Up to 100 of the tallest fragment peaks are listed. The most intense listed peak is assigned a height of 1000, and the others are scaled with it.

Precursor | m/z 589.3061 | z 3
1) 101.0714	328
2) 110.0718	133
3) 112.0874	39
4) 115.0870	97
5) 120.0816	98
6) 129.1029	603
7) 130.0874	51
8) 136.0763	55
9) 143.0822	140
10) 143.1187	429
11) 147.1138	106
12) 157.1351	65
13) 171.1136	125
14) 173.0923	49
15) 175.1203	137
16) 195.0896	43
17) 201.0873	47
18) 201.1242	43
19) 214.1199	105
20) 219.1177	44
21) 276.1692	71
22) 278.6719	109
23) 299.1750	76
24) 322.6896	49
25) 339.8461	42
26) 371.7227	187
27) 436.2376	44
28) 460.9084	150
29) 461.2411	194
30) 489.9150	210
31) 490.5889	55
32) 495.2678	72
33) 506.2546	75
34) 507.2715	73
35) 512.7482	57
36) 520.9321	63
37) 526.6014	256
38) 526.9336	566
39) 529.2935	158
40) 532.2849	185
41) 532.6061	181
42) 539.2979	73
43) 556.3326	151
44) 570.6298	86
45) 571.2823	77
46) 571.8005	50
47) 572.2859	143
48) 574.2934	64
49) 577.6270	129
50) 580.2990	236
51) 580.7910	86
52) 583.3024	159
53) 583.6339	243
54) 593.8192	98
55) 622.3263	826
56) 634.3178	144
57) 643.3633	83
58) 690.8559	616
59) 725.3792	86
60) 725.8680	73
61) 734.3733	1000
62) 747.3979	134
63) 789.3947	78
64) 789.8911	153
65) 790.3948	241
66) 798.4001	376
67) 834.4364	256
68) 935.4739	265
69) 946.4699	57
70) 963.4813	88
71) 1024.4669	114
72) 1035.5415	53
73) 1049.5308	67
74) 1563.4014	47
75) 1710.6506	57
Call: GLQSHGESVEVSPAGRR
Estimated confidence: 0.99
Not ruled out: nothing close
Elemental formula: C72H120N26O26; Calculated monoisotopic mass: 1764.8867 Da; Matched intensity: 55%; Protein match: Selenocysteine-specific elongation factor (selB, A0A4P6HKE7); Protein positions: 224-240; Order not fixed by the main ion series: G1-L2, S8-V9, P13-R16
Peaks accounted for:
m/z 175.1203: y1
m/z 556.3326: y5
m/z 278.6719: y5²⁺
m/z 643.3633: y6
m/z 371.7227: y7²⁺
m/z 436.2376: y8²⁺
m/z 529.2935: y10²⁺
m/z 593.8192: y11²⁺
m/z 622.3263: y12²⁺
m/z 690.8559: y13²⁺
m/z 734.3733: y14²⁺
m/z 489.9150: y14³⁺
m/z 798.4001: y15²⁺
m/z 532.6061: y15³⁺
m/z 171.1136: b2
m/z 299.1750: b3
m/z 1024.4669: b10
m/z 512.7482: b10²⁺
m/z 539.2979: y5-NH3
m/z 725.3792: y14-H2O²⁺
m/z 725.8680: y14-NH3²⁺
m/z 789.3947: y15-H2O²⁺
m/z 789.8911: y15-NH3²⁺
m/z 143.1187: a2
m/z 583.3024: parent-H2O³⁺
m/z 583.6339: parent-NH3³⁺
m/z 195.0896: internal HG
m/z 101.0714: Q immonium
m/z 110.0718: H immonium
m/z 112.0874: R-NH3 immonium
m/z 790.3948: y15-NH3²⁺ iso1

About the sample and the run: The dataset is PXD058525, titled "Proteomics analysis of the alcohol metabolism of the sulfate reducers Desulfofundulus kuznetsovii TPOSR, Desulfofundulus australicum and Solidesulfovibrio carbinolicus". The peptides result from digestion with trypsin. The instrument in this experiment was Orbitrap Exploris 480; ions were fragmented by HCD.